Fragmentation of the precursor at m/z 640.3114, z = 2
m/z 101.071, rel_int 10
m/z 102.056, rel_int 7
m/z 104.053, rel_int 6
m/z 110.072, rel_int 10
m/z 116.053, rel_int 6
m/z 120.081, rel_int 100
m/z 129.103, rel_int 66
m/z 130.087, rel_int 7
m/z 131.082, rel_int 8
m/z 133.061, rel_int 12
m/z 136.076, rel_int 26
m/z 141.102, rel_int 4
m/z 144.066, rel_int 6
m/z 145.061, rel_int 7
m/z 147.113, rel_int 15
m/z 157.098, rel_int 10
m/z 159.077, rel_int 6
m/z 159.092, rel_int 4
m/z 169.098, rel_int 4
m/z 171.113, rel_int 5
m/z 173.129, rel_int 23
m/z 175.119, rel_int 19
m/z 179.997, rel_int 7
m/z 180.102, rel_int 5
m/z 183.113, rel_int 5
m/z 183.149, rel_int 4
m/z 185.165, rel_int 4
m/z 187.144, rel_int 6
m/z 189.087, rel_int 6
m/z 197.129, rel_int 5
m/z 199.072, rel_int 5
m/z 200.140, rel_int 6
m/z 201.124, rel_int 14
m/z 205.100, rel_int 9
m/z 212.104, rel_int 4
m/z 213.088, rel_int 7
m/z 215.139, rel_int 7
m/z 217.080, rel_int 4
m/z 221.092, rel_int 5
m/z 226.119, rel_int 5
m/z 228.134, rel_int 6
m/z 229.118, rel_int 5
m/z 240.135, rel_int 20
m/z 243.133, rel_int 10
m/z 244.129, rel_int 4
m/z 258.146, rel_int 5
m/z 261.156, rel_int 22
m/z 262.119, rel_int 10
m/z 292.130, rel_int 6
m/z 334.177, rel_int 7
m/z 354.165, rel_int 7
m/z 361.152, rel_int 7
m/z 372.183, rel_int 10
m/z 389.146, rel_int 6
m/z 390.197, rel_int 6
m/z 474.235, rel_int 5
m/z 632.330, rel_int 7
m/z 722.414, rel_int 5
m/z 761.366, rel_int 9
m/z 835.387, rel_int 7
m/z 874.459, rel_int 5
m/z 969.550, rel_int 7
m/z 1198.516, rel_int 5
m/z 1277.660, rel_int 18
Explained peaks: 133.061 [y1 +N] | 261.156 [y2 +K] | 390.197 [y3 +E] | 632.330 [y5 +EL] | 761.366 [y6 +E] | 874.459 [y7 +L] | 145.061 [b2 +SG] | 292.130 [b3 +F] | 244.129 [y2-NH3] | 372.183 [y3-H2O] | 389.146 [b4-NH3] | 102.056 [immonium E] | 120.081 [immonium F]
Best hit: SGFNLEELEKN 0.99
Error: -0.7 ppm
Intensity explained: 30%
Bonds covered: 8 of 10
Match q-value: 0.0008
Species: Homo sapiens
Precursor neutral mass: 1278.608 Da
Stretches of unproven order: S1-G2, E7-L8

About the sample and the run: In terms of species, the sample is from Homo sapiens. Cleavage enzyme: trypsin. Instrument used: Q Exactive. Fragments with a clear isotope pattern were recalculated as singly charged ions.